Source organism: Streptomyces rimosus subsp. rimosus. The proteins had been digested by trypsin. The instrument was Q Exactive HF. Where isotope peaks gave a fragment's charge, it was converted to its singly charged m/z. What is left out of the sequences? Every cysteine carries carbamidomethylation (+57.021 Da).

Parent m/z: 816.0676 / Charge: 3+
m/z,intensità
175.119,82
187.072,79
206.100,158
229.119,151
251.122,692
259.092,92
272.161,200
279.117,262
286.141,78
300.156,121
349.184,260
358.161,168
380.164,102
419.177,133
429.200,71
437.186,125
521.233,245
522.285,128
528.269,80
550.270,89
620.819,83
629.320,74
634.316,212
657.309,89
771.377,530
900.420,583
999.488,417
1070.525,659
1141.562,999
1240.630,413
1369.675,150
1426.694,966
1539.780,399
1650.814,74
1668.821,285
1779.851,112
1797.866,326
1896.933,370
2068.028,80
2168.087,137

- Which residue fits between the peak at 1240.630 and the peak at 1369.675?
  Spacing 129.045 -> glutamate (E), residue mass 129.043.

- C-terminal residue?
  Residue: arginine (R).

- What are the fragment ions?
  y1 +R at 175.119, y3 +SS at 349.184, y5 +GD at 521.233, y6 +L at 634.316, y7 +H at 771.377, y8 +E at 900.420, y9 +V at 999.488, y10 +A at 1070.525, y11 +A at 1141.562, y12 +V at 1240.630, y12++ at 620.819, y13 +E at 1369.675, y14 +G at 1426.694, y15 +L at 1539.780, y16 +E at 1668.821, y17 +E at 1797.866, y18 +V at 1896.933, y21 +TGI at 2168.087, b2 +MF at 279.117, b3 +T at 380.164, b4 +G at 437.186, b5 +I at 550.270, y16-H2O at 1650.814, y17-H2O at 1779.851, b4-H2O at 419.177, a2 at 251.122, internal GE at 187.072, internal VE at 229.119, internal EE at 259.092, internal TGI at 272.161, internal GEV at 286.141, internal ELG at 300.156, internal VEE at 358.161, internal EELG at 429.200

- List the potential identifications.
  MFTGIVEELGEVAAVEHLGDSSR - 99%